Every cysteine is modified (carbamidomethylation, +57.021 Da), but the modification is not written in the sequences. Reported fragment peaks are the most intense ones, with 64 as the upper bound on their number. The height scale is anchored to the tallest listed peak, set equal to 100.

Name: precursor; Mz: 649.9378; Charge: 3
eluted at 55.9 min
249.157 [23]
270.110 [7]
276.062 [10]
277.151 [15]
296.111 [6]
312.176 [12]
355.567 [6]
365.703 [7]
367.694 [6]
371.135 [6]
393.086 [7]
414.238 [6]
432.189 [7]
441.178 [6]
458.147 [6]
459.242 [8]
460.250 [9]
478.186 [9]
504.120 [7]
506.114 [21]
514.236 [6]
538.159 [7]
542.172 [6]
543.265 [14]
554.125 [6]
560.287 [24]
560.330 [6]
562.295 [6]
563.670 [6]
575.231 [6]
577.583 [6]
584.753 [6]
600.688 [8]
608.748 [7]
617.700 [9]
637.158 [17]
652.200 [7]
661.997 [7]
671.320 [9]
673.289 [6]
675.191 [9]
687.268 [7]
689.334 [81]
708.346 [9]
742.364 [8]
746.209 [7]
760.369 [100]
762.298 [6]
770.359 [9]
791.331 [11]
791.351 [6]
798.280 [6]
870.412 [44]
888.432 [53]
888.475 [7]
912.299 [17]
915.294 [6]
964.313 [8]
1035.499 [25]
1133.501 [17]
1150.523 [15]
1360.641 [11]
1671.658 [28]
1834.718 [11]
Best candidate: LYMDCDDFQAETFHR
Match probability: 99%
Mods: only the fixed ones
Formula: C84H118N22O28S2
Monoisotopic mass: 1946.7927 Da
Error: -0.6 ppm
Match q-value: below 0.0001
Observed mass: 1946.792 Da
Peak identities:
249.157  a2
276.062  int. DC
277.151  b2
312.176  y2
459.242  y3
506.114  int. DCDD
538.159  int. CDDF
543.265  y4-NH3
560.287  y4
671.320  y5-H2O
689.334  y5
742.364  y6-H2O
760.369  y6
762.298  y12-NH3++
798.280  b6
870.412  y7-H2O
888.432  y7
1035.499  y8
1133.501  y9-NH3
1150.523  y9
1671.658  y13
1834.718  y14

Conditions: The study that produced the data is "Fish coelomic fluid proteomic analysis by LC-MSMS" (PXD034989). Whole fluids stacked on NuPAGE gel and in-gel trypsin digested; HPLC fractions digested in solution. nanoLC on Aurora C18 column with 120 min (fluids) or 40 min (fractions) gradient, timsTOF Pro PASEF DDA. The proteins were cleaved with trypsin. The peptides were measured on timsTOF Pro.